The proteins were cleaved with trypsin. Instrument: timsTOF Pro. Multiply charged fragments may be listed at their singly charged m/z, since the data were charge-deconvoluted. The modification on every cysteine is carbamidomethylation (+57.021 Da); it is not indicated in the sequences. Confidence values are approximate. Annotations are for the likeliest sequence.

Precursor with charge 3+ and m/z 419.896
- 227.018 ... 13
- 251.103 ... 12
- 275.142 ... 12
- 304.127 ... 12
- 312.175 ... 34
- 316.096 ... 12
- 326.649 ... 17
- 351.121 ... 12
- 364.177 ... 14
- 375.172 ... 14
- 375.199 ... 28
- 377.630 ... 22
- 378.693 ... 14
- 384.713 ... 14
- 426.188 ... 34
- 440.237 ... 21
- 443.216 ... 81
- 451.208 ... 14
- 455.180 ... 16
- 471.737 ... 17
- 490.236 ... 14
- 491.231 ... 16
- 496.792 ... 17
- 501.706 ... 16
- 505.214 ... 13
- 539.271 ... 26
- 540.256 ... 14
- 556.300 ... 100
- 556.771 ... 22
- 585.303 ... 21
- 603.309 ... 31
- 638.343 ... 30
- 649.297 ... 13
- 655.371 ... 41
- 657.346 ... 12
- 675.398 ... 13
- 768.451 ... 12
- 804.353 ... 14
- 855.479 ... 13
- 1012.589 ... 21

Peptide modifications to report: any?
No, nothing to report.

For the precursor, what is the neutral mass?
Neutral mass = 3 × (m/z − 1.00728) = 1256.666 Da.

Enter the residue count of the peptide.
Length: 11 residues.

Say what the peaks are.
y4 556.300 | y3 443.216 | y5 655.371 | y3-NH3 426.188 | y2 312.175 | b6 603.309 | y5-NH3 638.343 | y4-NH3 539.271 | b6-H2O 585.303 | b5 490.236 | y7 855.479 | y6 768.451 | int YS 251.103

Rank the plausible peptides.
PAAYSLVIMHR - 99%

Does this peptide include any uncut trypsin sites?
None present.

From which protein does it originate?
Amidophosphoribosyltransferase (Ppat, Q8CIH9), residues 181 to 191.

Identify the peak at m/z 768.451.
That's y6 at m/z 768.451, in other words the last 6 residues (LVIMHR), charge 1+.

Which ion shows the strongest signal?
At m/z 556.300 the ion is y4, which denotes the last 4 residues (IMHR), charge 1+.